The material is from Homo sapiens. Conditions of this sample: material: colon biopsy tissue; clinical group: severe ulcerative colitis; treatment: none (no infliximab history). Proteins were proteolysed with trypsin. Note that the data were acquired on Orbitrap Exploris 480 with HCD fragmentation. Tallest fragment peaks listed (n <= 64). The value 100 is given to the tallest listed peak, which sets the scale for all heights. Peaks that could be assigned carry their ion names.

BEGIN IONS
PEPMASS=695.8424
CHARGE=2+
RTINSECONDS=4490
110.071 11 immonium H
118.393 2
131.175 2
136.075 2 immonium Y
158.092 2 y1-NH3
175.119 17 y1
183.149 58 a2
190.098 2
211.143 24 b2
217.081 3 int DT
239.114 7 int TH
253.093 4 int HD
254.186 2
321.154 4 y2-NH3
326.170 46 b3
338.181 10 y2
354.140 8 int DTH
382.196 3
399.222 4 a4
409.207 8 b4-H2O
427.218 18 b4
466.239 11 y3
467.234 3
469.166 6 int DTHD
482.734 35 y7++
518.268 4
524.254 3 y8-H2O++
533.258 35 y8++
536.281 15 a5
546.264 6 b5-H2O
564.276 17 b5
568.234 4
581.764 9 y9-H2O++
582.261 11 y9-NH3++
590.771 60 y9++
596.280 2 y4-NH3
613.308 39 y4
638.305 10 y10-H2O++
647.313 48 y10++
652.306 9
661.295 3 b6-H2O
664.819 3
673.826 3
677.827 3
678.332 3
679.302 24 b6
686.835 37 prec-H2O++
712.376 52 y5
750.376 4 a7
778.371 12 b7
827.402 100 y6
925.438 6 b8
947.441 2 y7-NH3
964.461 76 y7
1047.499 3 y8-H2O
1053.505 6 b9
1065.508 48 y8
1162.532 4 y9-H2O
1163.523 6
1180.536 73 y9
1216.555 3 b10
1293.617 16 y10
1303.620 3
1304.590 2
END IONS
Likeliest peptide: PLDTHDVFQYR - almost certain
Modifications: none
Protein match: Matrix metalloproteinase-9 (MMP9, P14780)
Residues: 658-668
Precursor neutral mass: 1389.670 Da
Specificity: one end was not made by the enzyme